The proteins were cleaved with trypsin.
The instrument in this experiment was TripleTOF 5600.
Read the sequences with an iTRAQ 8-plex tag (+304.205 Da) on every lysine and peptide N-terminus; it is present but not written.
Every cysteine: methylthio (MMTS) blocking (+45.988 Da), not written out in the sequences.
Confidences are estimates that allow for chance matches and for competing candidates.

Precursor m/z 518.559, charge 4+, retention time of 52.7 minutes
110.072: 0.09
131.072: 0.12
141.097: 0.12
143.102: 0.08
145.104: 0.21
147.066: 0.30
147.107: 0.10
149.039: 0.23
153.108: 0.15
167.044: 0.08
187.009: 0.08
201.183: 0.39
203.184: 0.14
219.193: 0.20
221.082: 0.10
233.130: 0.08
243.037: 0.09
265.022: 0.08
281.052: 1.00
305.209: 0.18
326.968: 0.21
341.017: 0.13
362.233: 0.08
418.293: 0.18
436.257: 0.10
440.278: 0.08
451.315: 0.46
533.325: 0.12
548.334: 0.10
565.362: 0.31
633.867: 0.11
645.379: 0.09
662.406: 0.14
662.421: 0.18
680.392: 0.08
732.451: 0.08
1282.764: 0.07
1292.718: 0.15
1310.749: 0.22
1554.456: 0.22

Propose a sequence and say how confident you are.
LDFLRPYTVPNK
Probability correct: 99%

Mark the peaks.
451.315 [y1]; 565.362 [y2]; 1310.749 [b8]; 418.293 [b1]; 662.421 [y3]; 1292.718 [b8-H2O]; 533.325 [b2]; 548.334 [y2-NH3]; 645.379 [y3-NH3]; 680.392 [b3]

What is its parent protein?
Proteasome subunit beta type-7 (PSMB7, Q99436), residues 226 to 237.

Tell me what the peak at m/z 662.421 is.
What appears at m/z 662.421 is y3, namely the last 3 residues (PNK), charge 1+.

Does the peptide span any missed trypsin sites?
There are none.